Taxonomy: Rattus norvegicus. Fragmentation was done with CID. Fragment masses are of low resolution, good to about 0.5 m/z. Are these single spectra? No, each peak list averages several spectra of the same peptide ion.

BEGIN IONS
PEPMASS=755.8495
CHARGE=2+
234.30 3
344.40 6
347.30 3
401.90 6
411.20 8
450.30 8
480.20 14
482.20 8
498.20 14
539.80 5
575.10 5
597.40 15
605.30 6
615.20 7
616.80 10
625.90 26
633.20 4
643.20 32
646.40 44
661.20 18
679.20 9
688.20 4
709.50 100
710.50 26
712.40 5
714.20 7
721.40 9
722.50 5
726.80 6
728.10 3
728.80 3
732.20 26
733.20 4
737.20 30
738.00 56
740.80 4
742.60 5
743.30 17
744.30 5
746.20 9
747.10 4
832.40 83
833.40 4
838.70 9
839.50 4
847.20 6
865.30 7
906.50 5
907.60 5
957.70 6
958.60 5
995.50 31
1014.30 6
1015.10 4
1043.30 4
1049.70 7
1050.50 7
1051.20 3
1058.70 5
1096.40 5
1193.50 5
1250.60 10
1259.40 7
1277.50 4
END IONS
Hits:
- EMGPTYADPVCLSK | very strong, 99%
Molecular formula: C65H103N15O22S2
Monoisotopic mass: 1509.6844 Da
Explained intensity: 42%
Protein: Ceruloplasmin (Cp, P13635)
Residues: 518-531
Organism: Rattus norvegicus
Residues the ladder does not order: E1-M2, P4-T5, A7-D8, P9-V10, S13-K14
Peak identities:
347.30,y3
450.30,y4
498.20,b5-H2O
597.40,y11^2
616.80,y12-H2O^2
625.90,y12^2
646.40,y6
661.20,b6-H2O
679.20,b6
732.20,b7-H2O
733.20,b7-H2O iso1
743.30,y7-H2O
832.40,y8
833.40,y8 iso1
865.30,b8
995.50,y9
1193.50,y11
1250.60,y12
1277.50,b12